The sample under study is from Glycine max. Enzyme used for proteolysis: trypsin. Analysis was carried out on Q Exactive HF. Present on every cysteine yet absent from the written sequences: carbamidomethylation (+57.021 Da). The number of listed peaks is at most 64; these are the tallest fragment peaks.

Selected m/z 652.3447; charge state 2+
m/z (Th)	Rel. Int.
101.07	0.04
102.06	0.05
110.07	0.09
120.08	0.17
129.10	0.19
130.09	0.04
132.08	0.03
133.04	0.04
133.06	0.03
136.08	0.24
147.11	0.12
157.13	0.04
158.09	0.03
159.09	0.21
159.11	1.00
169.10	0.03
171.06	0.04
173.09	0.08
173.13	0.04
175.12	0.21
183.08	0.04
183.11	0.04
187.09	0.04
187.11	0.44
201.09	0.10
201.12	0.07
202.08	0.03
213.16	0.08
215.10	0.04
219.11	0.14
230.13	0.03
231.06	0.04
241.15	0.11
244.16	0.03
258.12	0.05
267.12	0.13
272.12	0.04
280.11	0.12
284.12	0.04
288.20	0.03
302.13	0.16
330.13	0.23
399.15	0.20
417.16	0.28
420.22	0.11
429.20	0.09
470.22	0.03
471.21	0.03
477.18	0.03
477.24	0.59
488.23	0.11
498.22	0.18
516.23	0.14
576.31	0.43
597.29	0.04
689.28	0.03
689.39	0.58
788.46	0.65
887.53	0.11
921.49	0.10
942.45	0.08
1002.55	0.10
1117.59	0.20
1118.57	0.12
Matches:
  SVDDVVLVGGSTR (prob. 99%)
Formula: C54H94N16O21 | Calculated monoisotopic mass: 1302.6779 Da | Order not shown by the fragments: S1-V2, G10-T12
Identified fragments: 159.11 a2 | 788.46 y8 | 477.24 y5 | 689.39 y7 | 187.11 b2 | 576.31 y6 | 417.16 b4 | 330.13 int VDD | 175.12 y1 | 399.15 b4-H2O | 1117.59 y11 | 498.22 b5-H2O | 302.13 b3 | 516.23 b5 | 488.23 a5 | 420.22 y4 | 887.53 y9 | 1002.55 y10 | 429.20 int VDDV | 213.16 int VL | 215.10 int VD | 284.12 b3-H2O | 231.06 int DD | 597.29 b6-H2O | 158.09 y1-NH3 | 169.10 b2-H2O | 202.08 int GGS